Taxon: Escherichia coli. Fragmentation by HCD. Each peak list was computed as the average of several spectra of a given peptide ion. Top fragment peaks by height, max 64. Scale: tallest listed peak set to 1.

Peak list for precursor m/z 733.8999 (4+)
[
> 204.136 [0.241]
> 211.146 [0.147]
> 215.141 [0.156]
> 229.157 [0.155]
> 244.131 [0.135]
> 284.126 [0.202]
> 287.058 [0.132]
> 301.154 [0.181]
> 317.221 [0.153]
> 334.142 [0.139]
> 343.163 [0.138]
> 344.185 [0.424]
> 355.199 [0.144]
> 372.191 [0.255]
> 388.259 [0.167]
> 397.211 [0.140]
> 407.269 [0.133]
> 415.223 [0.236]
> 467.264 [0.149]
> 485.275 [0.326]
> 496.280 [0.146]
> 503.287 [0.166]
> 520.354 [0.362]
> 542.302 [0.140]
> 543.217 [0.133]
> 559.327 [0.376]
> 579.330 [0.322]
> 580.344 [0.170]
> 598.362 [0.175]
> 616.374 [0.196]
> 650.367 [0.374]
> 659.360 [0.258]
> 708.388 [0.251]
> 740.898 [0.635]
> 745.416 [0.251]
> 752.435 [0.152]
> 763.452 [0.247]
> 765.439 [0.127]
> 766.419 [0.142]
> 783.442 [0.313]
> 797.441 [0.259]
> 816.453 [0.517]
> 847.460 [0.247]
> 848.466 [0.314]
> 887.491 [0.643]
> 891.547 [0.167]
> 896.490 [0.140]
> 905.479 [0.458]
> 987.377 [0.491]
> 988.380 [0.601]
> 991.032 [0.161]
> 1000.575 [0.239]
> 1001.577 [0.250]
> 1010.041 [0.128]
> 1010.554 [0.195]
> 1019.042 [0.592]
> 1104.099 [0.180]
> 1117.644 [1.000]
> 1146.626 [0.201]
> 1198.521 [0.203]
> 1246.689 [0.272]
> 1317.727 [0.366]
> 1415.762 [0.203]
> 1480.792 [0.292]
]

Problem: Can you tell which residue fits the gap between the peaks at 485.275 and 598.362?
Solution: The gap comes to 113.087. The residue that fits is leucine or isoleucine (L/I), residue mass 113.084.

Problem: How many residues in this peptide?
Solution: Peptide length = 28 residues.

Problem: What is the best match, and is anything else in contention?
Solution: TAQALLQGLGGLDTLYAEPEKIAGLSFR
Confidence in the match: 0.99
Other candidates: n/a

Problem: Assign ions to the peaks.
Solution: 579.330 y5, 650.367 y6, 763.452 y7, 891.547 y8, 1117.644 y10, 559.327 y10^2+, 1246.689 y11, 1317.727 y12, 659.360 y12^2+, 1480.792 y13, 740.898 y13^2+, 797.441 y14^2+, 905.479 y16^2+, 1019.042 y19^2+, 1104.099 y21^2+, 301.154 b3, 372.191 b4, 485.275 b5, 598.362 b6, 783.442 b8, 1010.041 y19-18^2+, 284.126 b3-17, 467.264 b5-18, 580.344 b6-18, 766.419 b8-17, 215.141 internal-TL, 343.163 internal-GGLD, 355.199 internal-PEK, 1010.554 y19-18^2+ iso1

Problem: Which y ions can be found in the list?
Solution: y5, y6, y7, y8, y10, y11, y12, y13, y14, y16, y19 and y21.